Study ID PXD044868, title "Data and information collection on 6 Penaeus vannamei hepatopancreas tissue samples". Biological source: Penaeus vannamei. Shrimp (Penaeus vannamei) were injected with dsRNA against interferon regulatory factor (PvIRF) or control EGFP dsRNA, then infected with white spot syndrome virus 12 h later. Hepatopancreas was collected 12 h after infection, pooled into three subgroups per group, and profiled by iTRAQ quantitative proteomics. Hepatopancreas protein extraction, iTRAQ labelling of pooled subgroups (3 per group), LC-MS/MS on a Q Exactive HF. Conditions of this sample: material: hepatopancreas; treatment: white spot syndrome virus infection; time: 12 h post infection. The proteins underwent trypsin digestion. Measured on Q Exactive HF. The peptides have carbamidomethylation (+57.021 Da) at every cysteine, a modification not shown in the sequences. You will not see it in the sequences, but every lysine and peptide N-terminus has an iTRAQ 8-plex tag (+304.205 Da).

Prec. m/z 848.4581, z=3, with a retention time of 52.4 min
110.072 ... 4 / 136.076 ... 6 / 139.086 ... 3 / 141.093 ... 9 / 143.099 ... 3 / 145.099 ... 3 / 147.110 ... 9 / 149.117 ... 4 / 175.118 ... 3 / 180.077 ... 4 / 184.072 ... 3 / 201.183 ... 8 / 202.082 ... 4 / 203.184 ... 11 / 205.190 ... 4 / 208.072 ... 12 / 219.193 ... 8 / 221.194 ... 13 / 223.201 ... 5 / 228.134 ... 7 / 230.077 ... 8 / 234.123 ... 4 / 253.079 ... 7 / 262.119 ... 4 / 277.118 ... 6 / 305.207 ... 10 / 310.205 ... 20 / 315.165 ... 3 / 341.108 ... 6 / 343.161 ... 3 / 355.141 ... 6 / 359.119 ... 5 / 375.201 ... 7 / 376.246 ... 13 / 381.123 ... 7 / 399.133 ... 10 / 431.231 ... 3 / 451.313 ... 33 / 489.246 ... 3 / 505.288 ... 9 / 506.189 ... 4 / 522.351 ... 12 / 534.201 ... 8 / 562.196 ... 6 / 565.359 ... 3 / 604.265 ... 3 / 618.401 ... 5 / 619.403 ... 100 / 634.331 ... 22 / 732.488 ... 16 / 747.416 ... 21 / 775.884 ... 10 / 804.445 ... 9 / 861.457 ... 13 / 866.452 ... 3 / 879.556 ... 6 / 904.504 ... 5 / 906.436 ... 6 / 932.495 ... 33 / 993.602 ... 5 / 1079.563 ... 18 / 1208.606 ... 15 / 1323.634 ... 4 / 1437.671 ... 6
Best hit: AEEIGGAFEN[Deamidated]NLNFLPAK
Chance of being right: 0.80
Runners-up: AEEIGGAFENN[Deamidated]LNFLPAK (confidence 0.15)
Too few site-determining ions to place the modification firmly.
Neutral mass: 2542.352 Da
What each peak is under the best match: internal-N[Deamidated]N-CO 202.082, internal-NL 228.134, internal-N[Deamidated]N 230.077, internal-NF-CO 234.123, internal-NF 262.119, internal-FE 277.118, y3²⁺ 310.205, internal-EN[Deamidated]N-H2O 341.108, internal-N[Deamidated]NL 343.161, internal-EN[Deamidated]N 359.119, internal-LNF 375.201, b1 376.246, y1 451.313, internal-NLNF 489.246, b2 505.288, internal-FEN[Deamidated]N 506.189, y2 522.351, y3 619.403, b3 634.331, y4 732.488, b4 747.416, b5 804.445, b6 861.457, y5 879.556, a7 904.504, b7 932.495, y6 993.602, b8 1079.563, b9 1208.606, b10 1323.634, b11 1437.671